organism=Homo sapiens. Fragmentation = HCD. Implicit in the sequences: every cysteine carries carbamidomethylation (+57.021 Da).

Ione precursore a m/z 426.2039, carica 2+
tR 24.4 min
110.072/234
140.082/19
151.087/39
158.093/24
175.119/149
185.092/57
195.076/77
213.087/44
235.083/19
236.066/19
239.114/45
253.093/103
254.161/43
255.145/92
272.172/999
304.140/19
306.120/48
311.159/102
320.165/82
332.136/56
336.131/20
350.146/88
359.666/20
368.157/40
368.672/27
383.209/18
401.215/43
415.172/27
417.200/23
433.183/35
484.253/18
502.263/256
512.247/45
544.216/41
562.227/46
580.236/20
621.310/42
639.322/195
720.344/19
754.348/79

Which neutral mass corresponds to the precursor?
850.393 Da. Working: subtract the proton mass 1.00728 from the m/z, then multiply by 2.

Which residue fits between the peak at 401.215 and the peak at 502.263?
The gap comes to 101.048. The residue that fits is threonine (T), residue mass 101.048.

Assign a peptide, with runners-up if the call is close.
PDHTEPR
Conf.: 99%

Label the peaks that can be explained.
175.119,y1
272.172,y2
401.215,y3
502.263,y4
639.322,y5
320.165,y5²⁺
754.348,y6
213.087,b2
350.146,b3
580.236,b5
158.093,y1-NH3
254.161,y2-H2O
255.145,y2-NH3
484.253,y4-H2O
621.310,y5-H2O
311.159,y5-H2O²⁺
368.672,y6-H2O²⁺
195.076,b2-H2O
332.136,b3-H2O
433.183,b4-H2O
562.227,b5-H2O
185.092,a2
417.200,precursor-H2O²⁺
239.114,int. HT
253.093,int. DH
368.157,int. HTE
110.072,Imm-H